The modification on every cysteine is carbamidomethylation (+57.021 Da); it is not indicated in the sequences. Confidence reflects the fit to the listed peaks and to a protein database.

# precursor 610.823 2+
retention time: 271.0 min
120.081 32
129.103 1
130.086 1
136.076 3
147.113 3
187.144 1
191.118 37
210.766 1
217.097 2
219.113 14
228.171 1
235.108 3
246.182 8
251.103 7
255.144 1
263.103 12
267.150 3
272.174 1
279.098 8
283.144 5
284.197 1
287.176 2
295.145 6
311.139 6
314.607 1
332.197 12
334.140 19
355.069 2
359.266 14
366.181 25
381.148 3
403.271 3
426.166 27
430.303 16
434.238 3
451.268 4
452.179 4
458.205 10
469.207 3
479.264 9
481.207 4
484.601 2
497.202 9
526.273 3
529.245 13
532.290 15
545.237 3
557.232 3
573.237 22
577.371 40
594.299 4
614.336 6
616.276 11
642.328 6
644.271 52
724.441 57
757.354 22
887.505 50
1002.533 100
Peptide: AFDYFFALVK (0.99)
PTMs: none
Formula: C63H85N11O14
Intensity explained: 87%
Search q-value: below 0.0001
Observed mass: 1219.631 Da
Order not fixed by the main ion series: A1-F2
Peak identities:
120.081: immonium F
129.103: y1-H2O
130.086: y1-NH3
136.076: immonium Y
147.113: y1
191.118: a2
219.113: b2
228.171: y2-H2O
235.108: FD-CO internal
246.182: y2
251.103: DY-CO internal
263.103: FD internal
267.150: FF-CO internal
279.098: DY internal
283.144: YF-CO internal
284.197: ALV internal
295.145: FF internal
311.139: YF internal
332.197: FAL internal
334.140: b3
359.266: y3
366.181: FFA internal
426.166: FDY internal
430.303: y4
458.205: YFF internal
469.207: a4
479.264: FFAL internal
497.202: b4
529.245: YFFA internal
573.237: FDYF internal
577.371: y5
616.276: a5
644.271: b5
724.441: y6
887.505: y7
1002.533: y8

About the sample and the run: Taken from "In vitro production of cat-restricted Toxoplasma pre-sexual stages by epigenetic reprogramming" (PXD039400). The study's record names Homo sapiens and Toxoplasma gondii RH. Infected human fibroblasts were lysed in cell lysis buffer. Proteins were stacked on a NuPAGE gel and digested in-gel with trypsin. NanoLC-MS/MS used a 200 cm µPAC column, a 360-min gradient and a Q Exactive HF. Sample conditions: strain: RH AP2XII-1 mAID / AP2XI-2 mAID; material: infected human foreskin fibroblast cells; genotype: AP2XII-1 and AP2XI-2 conditional double knockdown (auxin-inducible degron); treatment: indole-3-acetic acid (AP2 depletion); time: 48 h; medium: DMEM with 10% fetal bovine serum. The proteins underwent trypsin digestion. The instrument used was Q Exactive HF.